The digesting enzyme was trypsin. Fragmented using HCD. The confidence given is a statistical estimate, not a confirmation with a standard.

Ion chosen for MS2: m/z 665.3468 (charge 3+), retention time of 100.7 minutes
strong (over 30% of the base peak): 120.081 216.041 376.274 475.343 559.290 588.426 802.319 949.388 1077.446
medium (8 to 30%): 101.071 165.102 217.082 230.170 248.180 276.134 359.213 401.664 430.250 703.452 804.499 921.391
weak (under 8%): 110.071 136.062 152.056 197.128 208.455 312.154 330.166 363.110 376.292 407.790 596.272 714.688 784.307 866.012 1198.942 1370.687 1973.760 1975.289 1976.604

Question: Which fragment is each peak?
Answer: [(101.071, "imm Q"), (120.081, "imm F"), (216.041, "imm Y(ph)"), (217.082, "int(TD)"), (230.170, "whole tag"), (276.134, "int(FQ)"), (312.154, "int(LTD-H2O)"), (330.166, "int(LTD)"), (359.213, "b1"), (376.274, "y1"), (430.250, "b2"), (475.343, "y2"), (559.290, "b3"), (588.426, "y3"), (703.452, "y4"), (784.307, "b4-H2O"), (802.319, "b4"), (804.499, "y5"), (921.391, "a5"), (949.388, "b5"), (1077.446, "b6")]

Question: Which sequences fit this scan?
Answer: {"(tmt)-EAEY(ph)FQLTDLVK(tmt)": "confident"}

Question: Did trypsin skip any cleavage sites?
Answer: Count: 0.

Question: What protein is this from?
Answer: BTB/POZ domain-containing protein KCTD8 (KCTD8, Q6ZWB6), residues 133 to 144.

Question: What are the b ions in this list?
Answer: b1, b2, b3, b4, b5 and b6.

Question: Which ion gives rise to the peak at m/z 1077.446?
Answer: The ion b6 accounts for m/z 1077.446: the first 6 residues (EAEYFQ), charge 1+.